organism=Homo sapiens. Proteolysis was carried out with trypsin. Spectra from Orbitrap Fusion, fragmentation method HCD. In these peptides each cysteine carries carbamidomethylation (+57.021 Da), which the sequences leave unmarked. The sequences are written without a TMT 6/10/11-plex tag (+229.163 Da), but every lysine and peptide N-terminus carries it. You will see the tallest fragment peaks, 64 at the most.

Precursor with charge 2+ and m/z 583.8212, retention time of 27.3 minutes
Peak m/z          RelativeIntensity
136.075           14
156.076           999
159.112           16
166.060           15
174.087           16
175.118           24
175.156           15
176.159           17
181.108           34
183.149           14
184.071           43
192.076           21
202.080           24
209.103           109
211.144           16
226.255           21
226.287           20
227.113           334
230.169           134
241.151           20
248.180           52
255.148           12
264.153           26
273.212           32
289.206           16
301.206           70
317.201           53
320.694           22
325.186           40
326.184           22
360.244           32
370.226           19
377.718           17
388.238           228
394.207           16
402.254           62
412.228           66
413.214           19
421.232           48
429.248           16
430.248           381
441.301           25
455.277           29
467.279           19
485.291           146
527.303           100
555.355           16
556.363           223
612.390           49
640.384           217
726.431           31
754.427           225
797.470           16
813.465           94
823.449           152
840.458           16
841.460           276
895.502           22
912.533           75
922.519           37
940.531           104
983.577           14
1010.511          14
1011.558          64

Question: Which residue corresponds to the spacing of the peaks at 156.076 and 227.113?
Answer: The spacing comes out at 71.037. That corresponds to alanine (A), residue mass 71.037.

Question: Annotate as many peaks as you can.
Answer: 156.076 is y1, 227.113 is y2, 326.184 is y3, 413.214 is y4, 301.206 is b1, 430.248 is b2, 527.303 is b3, 640.384 is b4, 754.427 is b5, 841.460 is b6, 940.531 is b7, 1011.558 is b8, 209.103 is y2-H2O, 823.449 is b6-H2O, 922.519 is b7-H2O, 273.212 is a1, 402.254 is a2, 612.390 is a4, 726.431 is a5, 813.465 is a6, 912.533 is a7, 174.087 is NS-CO internal, 183.149 is PL-CO internal, 184.071 is NS-H2O internal, 202.080 is NS internal, 211.144 is PL internal, 325.186 is PLN internal, 230.169 is whole tag

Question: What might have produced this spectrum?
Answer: AEPLNSVAH
Assignment confidence: 99%